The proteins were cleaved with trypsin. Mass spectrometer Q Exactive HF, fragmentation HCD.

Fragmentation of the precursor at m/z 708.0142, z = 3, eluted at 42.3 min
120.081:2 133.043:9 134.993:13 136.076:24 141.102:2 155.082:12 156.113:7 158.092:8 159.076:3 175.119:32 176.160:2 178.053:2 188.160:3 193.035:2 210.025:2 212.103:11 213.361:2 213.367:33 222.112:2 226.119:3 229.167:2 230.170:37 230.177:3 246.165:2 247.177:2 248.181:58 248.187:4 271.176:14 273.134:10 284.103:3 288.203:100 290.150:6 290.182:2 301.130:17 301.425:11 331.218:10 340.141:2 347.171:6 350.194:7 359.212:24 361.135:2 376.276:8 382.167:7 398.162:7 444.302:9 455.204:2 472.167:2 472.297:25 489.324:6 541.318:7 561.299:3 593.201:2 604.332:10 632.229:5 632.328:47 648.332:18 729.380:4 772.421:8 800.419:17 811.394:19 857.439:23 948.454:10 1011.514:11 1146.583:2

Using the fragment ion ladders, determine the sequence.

A neutral mass of 2121.021 Da follows from the precursor at m/z 708.0142 with charge 3+.

y ions, from the C-terminus, starting at water plus a proton (19.018):
y1 175.119: +156.101 = R
y2 288.203: +113.084 = L/I
y 561.299: +273.096 = a gap (could be C(+57.02) + L/I, or S + W, in either order)
y 648.332: +87.033 = S
y 811.394: +163.062 = Y
y 948.454: +137.060 = H
Delta mass, final y ion to intact peptide (MH+): 1173.57 = unidentified residues

b series | from N-terminus | start H+ (1.007):
b1 359.212: +358.205 = E with the terminal +229.16
b2 472.297: +113.085 = L/I
b3 632.328: +160.031 = C(+57.02)
b4 729.380: +97.052 = P
b5 800.419: +71.039 = A
b6 857.439: +57.020 = G
b8 1011.514: +154.075 = a gap (could be G + P, in either order)

The complement of y 948.454 lies 163.07 from b 1011.514: Y

The steps fix [TMT6plex]-ELC[Carbamidomethyl]PAG[gap 154.075]YHYS[gap 273.096]LR, where a mass stands for residues that they leave open. I and L are not distinguished.

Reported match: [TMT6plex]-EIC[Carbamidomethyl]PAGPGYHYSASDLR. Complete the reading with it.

Gap 154.075 -> PG (154.074)
Gap 273.096 -> ASD (273.096)
Whole peptide: calculated 2121.015 Da, measured 2121.021.

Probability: 99%
Explained peaks:
y1 175.119
y2 288.203
y5 561.299
y6 648.332
y7 811.394
y8 948.454
b1 359.212
b2 472.297
b3 632.328
b4 729.380
b5 800.419
b6 857.439
b8 1011.514
y1-NH3 158.092
y2-NH3 271.176
a1 331.218
a2 444.302
a3 604.332
a5 772.421
int. GP 155.082
int. SA 159.076
int. GPG 212.103
int. PAG 226.119
int. YH-CO 273.134
int. YH 301.130
int. SASD 361.135
int. PGYH 455.204
Imm-C(cam) 133.043
Imm-Y 136.076
whole tag 230.170